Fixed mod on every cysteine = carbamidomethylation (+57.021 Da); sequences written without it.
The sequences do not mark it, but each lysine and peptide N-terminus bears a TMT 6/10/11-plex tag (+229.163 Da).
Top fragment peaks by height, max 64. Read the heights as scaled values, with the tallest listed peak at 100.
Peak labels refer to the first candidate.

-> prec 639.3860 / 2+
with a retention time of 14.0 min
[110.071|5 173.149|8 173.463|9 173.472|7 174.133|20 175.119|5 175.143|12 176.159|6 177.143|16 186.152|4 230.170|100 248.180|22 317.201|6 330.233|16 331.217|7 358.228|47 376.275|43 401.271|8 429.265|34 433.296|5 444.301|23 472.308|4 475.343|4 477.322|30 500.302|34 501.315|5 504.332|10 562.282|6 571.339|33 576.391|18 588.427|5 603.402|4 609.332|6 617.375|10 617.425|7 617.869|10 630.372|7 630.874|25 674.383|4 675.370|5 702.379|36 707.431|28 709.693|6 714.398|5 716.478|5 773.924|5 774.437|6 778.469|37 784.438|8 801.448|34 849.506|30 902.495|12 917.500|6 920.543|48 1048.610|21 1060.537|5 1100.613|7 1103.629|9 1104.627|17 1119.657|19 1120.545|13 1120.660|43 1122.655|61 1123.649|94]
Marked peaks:
ion	m/z
y1 +K	376.275
y2 +T	477.322
y3 +V	576.391
y4 +M	707.431
y5 +A	778.469
y6 +A	849.506
y7 +A	920.543
b1 +Q	358.228
b2 +A	429.265
b3 +A	500.302
b4 +A	571.339
b5 +M	702.379
b6 +V	801.448
b7 +T	902.495
a1	330.233
a2	401.271
a3	472.308
a5	674.383
prec-17^2	630.874
cleaved tag	230.170
Candidates:
1) QAAAMVTK - high, 99%
Modified residues: only the fixed ones
Molecular formula: C50[13C]8H102N12[15N]2O15S
Error: -0.3 ppm
Source protein: Trehalase (CTHT_0062430, G0SE50)
Location: 589-596
Organism: Chaetomium thermophilum
Stretches of unproven order: none

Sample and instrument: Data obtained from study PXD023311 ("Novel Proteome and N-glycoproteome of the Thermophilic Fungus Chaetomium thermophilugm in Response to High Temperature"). In terms of species, the sample is from Thermochaetoides thermophila. Conditions of this sample: strain: CGMCC 3.17990; material: mycelium; medium: CCM medium; time: 3 days growth; temperature: 30, 50 and 55 °C mixed in one TMT set; fraction: 16. Protein digestion was performed with trypsin. Instrument: Q Exactive Plus; fragmentation: HCD.